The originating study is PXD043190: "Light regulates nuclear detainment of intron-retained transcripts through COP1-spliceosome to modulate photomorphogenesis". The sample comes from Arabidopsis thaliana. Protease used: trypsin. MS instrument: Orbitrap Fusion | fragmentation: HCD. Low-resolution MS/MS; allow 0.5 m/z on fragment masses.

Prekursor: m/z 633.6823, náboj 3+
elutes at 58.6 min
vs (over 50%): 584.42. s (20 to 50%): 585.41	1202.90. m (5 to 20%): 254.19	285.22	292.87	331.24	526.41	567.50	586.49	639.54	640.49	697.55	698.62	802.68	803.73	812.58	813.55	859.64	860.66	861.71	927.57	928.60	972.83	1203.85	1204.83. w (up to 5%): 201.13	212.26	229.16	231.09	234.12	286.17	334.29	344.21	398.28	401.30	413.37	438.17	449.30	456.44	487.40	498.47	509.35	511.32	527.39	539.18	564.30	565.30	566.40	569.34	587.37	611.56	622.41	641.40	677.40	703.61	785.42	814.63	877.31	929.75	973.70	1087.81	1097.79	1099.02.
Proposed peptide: KGVQLLYGLDDLPRPSQ (prob. 0.99)
Modifications: none
Share of listed intensity explained: 73%
Observed mass: 1898.025 Da
Cleavage: one end was not made by the enzyme
Order not fixed by the main ion series: K1-V3, P15-Q17
Peak identities: b3 at 285.22; y5²⁺ at 292.87; y3 at 331.24; b4 at 413.37; y4 at 487.40; a5 at 498.47; b5 at 526.41; b5 iso1 at 527.39; y5-H2O at 566.40; y5 at 584.42; y5 iso1 at 585.41; a6 at 611.56; b6 at 639.54; b6 iso1 at 640.49; y6 at 697.55; y6 iso1 at 698.62; b7 at 802.68; y7 at 812.58; y7 iso1 at 813.55; b8 at 859.64; y8 at 927.57; y8 iso1 at 928.60; b9 at 972.83; b9 iso1 at 973.70; b10 at 1087.81; y10 at 1097.79; b11 at 1202.90; b11 iso1 at 1203.85